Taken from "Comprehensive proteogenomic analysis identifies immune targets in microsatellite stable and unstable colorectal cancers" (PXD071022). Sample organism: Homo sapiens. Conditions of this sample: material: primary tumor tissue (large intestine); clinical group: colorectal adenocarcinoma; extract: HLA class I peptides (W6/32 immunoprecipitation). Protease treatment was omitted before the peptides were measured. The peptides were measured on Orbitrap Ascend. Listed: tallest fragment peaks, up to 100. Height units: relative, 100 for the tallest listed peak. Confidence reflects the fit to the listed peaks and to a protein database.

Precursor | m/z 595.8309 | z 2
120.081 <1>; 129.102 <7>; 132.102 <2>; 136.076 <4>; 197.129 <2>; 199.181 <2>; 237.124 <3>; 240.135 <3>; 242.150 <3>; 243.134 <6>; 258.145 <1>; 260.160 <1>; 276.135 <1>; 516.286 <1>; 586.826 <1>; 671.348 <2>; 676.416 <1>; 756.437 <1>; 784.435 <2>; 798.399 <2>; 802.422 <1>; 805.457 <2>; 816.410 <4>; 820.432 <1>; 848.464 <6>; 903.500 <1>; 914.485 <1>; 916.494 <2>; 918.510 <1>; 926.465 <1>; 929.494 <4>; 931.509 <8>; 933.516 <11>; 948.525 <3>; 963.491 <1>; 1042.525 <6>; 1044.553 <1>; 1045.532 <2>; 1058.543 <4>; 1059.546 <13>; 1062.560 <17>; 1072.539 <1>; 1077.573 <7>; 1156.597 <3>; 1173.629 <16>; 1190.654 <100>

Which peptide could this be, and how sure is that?
KEQERIFQL
Confidence: 99%

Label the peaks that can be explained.
120.081 is F immonium; 132.102 is y1; 240.135 is b2-H2O; 242.150 is y2-H2O; 243.134 is y2-NH3; 258.145 is b2; 260.160 is y2; 586.826 is parent-H2O(2+); 671.348 is b5; 676.416 is y5; 756.437 is a6; 784.435 is b6; 805.457 is y6; 903.500 is a7; 916.494 is y7-NH3; 931.509 is b7; 933.516 is y7; 1042.525 is b8-NH3; 1044.553 is y8-H2O; 1045.532 is y8-NH3; 1062.560 is y8; 1190.654 is parent

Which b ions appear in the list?
b2, b5, b6 and b7.

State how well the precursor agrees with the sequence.
Error in ppm: +1.4 (calculated m/z 595.8300).